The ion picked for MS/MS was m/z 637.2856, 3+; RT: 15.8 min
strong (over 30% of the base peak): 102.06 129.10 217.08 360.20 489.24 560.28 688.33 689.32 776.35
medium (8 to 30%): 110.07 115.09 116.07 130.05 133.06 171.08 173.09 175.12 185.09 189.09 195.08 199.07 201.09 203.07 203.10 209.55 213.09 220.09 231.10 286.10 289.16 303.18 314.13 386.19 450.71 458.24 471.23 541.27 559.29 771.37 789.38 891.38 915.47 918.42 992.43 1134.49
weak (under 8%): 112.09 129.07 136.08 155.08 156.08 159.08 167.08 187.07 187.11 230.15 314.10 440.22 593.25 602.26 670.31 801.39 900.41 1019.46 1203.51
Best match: KGGGGTTETETDSEAEGGRA, 0.99
Formula: C73H120N24O36
Precursor mass error: +2.8 ppm
Matched intensity: 70%
Bonds covered: 12 of 19
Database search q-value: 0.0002
Observed mass: 1908.835 Da
Order not shown by the fragments: K1-T6, G18-A20
What each peak is: 102.06 E immonium; 112.09 R-NH3 immonium; 159.08 internal-GT; 173.09 internal-EA-CO; 185.09 internal-TT-H2O; 187.07 internal-EG; 189.09 internal-TD-CO; 199.07 internal-TD-H2O; 201.09 internal-EA; 203.07 internal-DS; 203.10 internal-TT; 213.09 internal-TE-H2O; 217.08 internal-TD; 231.10 internal-TE; 303.18 y3; 360.20 y4; 386.19 b9-H2O^2; 440.22 b6-H2O; 450.71 b10-H2O^2; 458.24 b6; 471.23 y5-H2O; 489.24 y5; 541.27 b7-H2O; 559.29 b7; 560.28 y6; 602.26 b13-H2O^2; 670.31 b8-H2O; 688.33 b8; 689.32 y7; 771.37 b9-H2O; 776.35 y8; 789.38 b9; 891.38 y9; 900.41 b10-H2O; 918.42 b10; 992.43 y10; 1019.46 b11; 1134.49 b12; 1203.51 b13-H2O

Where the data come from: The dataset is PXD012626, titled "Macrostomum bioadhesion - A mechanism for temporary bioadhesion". The sample comes from Macrostomum lignano. The sample: strain: DV1; material: tail tissue; extract: deglycosylated. Digestion of the proteins employed Lys-N. Instrument: Q Exactive (fragmentation by HCD).